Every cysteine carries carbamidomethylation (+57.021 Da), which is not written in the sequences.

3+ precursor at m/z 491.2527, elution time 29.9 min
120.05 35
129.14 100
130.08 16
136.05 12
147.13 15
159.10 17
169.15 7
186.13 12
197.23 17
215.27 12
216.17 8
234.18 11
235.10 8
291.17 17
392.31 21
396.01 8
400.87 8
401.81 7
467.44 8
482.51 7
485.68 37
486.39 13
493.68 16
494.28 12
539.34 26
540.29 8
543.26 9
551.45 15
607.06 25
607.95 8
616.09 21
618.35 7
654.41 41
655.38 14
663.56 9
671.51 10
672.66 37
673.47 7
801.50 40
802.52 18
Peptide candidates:
- KLEDGKFDFTGSK, probability 99%
Modified residues: none
Matched intensity: 78%
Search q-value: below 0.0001
Protein match: ATP synthase subunit beta (ATPB, A0A125YYY5)
Location: 281-293
Order not fixed by the main ion series: none
Annotation: 120.05 imm(F) | 129.14 y1-H2O | 147.13 y1 | 186.13 b3++ | 234.18 y2 | 291.17 y3 | 392.31 y4 | 400.87 b7-H2O++ | 467.44 b8++ | 485.68 parent-H2O+++ | 486.39 b4 | 493.68 y9++ | 539.34 y5 | 540.29 y5 13C | 543.26 b5 | 551.45 y10++ | 607.06 y11-H2O++ | 616.09 y11++ | 654.41 y6 | 655.38 y6 13C | 663.56 b12++ or y12-H2O++ | 671.51 b6 | 672.66 y12++ | 801.50 y7 | 802.52 y7 13C

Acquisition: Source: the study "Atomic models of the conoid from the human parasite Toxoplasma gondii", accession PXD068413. Species: Toxoplasma gondii. Cryo-EM structures of the Toxoplasma gondii conoid complexes were determined and conoid proteins identified. Proteomics of isolated conoid preparations (gel-separated, pooled sections) supported protein identification; a single run is deposited. enzyme=trypsin. Mass spectrometer used: Orbitrap Eclipse. Fragment tolerance: 0.5 m/z.